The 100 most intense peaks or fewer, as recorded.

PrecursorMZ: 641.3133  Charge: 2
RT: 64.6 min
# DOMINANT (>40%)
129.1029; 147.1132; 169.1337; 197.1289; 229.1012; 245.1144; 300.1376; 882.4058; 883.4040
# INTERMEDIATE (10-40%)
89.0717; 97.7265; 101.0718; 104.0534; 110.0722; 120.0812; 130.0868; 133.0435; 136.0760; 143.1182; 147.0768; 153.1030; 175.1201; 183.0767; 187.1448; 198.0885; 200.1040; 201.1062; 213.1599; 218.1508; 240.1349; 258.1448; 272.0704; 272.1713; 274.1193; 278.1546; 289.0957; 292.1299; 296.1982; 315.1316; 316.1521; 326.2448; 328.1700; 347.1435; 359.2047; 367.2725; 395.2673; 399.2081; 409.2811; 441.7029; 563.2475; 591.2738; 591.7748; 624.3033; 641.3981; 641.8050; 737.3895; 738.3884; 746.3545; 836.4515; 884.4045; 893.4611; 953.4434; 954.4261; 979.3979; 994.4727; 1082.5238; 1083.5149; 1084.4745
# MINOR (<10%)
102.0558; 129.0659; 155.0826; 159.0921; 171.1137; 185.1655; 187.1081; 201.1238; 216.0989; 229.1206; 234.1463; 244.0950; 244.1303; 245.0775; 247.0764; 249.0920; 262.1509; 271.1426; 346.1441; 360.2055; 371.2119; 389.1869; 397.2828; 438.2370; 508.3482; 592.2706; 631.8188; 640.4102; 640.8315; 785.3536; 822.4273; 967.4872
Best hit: AQDMVLGEYQK (high)
Formula: C55H88N14O19S
Theoretical neutral mass: 1280.6071 Da
Explained intensity: 24%
Bond coverage: 7 of 10
Protein match: MICOS complex subunit MIC60 (NEMVEDRAFT_v1g50774, A7SYX7)
Residues: 153-163
Annotation: 129.10 = y1-H2O, 147.11 = y1, 737.39 = y6, 1082.52 = y9, 315.13 = b3, 624.30 = y5, 104.05 = imm. M, 136.08 = imm. Y, 183.08 = b2-NH3, 101.07 = imm. Q, 200.10 = b2, 130.09 = y1-NH3, 836.45 = y7, 738.39 = y6+i, 258.14 = y2-NH3, 102.06 = imm. E, 967.49 = y8, 438.24 = y3

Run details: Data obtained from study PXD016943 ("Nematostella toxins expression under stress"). Source species: Nematostella vectensis. Sample conditions: material: whole polyps (3 females pooled); strain: North Carolina population; treatment: control (20 °C, normal conditions). Proteolytic enzyme: trypsin. These are HCD spectra acquired on Q Exactive.